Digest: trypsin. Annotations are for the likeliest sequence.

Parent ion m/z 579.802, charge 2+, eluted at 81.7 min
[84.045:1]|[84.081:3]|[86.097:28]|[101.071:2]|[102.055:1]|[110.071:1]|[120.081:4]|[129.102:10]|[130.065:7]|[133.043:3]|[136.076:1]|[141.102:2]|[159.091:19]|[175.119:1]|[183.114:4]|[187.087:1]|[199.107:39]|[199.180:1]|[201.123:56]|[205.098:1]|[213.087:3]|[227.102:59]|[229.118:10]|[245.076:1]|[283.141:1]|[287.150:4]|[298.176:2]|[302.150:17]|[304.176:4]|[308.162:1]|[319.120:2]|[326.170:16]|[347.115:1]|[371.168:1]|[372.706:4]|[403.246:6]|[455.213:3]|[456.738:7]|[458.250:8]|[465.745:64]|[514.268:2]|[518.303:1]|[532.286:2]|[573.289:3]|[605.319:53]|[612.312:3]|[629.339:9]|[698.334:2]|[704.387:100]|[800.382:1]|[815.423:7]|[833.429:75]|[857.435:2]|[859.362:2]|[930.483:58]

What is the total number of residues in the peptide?
Residue count: 9.

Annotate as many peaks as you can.
  84.05 E-H2O immonium
  86.10 L/I immonium
  102.06 E immonium
  120.08 F immonium
  159.09 W immonium
  187.09 y1-H2O
  199.11 PE-CO internal
  201.12 a2
  205.10 y1
  227.10 PE internal
  229.12 b2
  298.18 a3
  302.15 y2
  304.18 FR internal
  308.16 b3-H2O
  326.17 b3
  403.25 VFR internal
  455.21 b4
  456.74 y7-H2O++
  458.25 y3
  465.75 y7++
  532.29 EVFR internal
  605.32 y4
  629.34 PEVFR internal
  704.39 y5
  815.42 y6-H2O
  833.43 y6
  930.48 y7

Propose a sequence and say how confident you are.
DLPEVFRPW - 0.99

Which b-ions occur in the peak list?
b2, b3 and b4.